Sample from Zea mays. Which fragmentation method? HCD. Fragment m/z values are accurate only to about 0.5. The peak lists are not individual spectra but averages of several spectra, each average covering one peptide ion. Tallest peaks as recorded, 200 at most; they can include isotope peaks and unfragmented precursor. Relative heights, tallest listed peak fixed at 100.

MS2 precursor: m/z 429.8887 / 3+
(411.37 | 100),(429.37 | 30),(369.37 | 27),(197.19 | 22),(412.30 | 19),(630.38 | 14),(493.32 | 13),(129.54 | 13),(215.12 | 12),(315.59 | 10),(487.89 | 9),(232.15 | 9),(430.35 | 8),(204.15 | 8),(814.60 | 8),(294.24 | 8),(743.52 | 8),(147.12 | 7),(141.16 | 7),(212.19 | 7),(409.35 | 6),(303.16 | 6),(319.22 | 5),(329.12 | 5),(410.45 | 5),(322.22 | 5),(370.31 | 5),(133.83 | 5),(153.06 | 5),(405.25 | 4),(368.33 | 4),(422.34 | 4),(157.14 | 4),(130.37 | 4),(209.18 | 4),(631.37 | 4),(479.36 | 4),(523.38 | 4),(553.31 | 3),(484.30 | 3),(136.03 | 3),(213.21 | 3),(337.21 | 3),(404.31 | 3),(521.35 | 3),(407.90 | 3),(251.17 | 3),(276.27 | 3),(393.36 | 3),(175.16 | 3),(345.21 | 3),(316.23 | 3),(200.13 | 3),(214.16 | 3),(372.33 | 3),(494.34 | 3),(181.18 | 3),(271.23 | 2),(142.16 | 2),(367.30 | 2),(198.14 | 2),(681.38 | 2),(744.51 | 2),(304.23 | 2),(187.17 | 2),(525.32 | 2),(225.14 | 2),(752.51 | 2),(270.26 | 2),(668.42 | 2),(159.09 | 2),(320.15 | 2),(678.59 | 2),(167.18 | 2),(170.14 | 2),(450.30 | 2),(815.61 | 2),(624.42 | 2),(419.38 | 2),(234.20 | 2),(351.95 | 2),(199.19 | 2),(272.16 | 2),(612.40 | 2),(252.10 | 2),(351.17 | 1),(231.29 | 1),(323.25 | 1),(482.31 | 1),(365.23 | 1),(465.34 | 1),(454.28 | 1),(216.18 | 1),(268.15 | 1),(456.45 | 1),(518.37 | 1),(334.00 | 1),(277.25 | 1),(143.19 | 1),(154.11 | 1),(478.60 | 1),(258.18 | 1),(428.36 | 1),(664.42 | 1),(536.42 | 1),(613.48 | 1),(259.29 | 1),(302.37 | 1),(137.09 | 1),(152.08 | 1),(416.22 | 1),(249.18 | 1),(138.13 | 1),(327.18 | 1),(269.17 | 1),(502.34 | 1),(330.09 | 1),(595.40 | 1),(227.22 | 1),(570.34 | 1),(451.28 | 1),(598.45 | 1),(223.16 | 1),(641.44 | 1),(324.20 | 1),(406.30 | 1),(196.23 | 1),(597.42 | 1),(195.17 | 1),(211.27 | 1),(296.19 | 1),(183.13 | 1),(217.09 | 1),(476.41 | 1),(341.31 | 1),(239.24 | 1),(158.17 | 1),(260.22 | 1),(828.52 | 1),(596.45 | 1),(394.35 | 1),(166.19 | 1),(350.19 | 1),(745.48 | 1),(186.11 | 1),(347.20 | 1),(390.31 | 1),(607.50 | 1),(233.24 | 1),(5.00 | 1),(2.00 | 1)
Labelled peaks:
147.12,y1
215.12,a2
294.24,y2
315.59,y5^2
372.33,y6^2
404.31,y3-H2O
405.25,y3-NH3
406.30,y3-NH3 M+1
407.90,y7^2
422.34,y3
487.89,y8^2
493.32,y4
494.34,y4 M+1
523.38,y9^2
630.38,y5
631.37,y5 M+1
743.52,y6
744.51,y6 M+1
814.60,y7
815.61,y7 M+1
Peptide candidates: {"ELAC[Carbamidomethyl]ALHAQFK": 0.99}
Modified residues: carbamidomethylation on C4 | Elemental formula: C57H90N16O16S | Calculated mass: 1286.6441 Da | Explained intensity: 20%